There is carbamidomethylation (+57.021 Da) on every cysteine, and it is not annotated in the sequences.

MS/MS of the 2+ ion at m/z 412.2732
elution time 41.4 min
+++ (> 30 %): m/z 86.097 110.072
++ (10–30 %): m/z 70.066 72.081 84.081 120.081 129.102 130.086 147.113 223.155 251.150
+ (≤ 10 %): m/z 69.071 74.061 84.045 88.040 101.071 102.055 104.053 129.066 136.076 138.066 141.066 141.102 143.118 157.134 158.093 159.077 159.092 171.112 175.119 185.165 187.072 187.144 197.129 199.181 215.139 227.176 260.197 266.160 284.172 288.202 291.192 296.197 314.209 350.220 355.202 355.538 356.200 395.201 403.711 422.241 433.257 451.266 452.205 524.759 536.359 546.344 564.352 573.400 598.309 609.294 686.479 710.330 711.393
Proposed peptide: HIVTLLK 99%
Chemical formula: C39H70N10O9; Monoisotopic mass: 822.5327 Da; Precursor error: -1.1 ppm; Cleavages seen: 6 of 6; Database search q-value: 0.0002; Protein: ATP-binding protein (EHO51_19395, A0A3G8MAR5); Location: 6-12
Interpreted peaks: y(1)+ = 147.113, y(2)+ = 260.197, y(5)+ = 573.400, y(6)+ = 686.479, b(2)+ = 251.150, b(3)+ = 350.220, b(4)+ = 451.266, b(5)+ = 564.352, y(1)-H2O+ = 129.102, y(1)-NH3+ = 130.086, b(4)-H2O+ = 433.257, b(5)-H2O+ = 546.344, a(2)+ = 223.155, a(5)+ = 536.359, int(TL-CO) = 187.144, int(TL-H2O) = 197.129, int(LL-CO) = 199.181, int(TL) = 215.139, int(LL) = 227.176, int(IVT-H2O) = 296.197, int(IVT) = 314.209, immonium V = 72.081, immonium T = 74.061, immonium K-NH3 = 84.081, immonium L/I = 86.097, immonium H = 110.072

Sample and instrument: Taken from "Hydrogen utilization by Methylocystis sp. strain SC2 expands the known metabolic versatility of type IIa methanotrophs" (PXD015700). Taxonomy: Methylocystis hydrogenophila. Experimental condition: strain: SC2; material: cells. Peptides were produced with trypsin as the protease. The mass spectrometer was Q Exactive.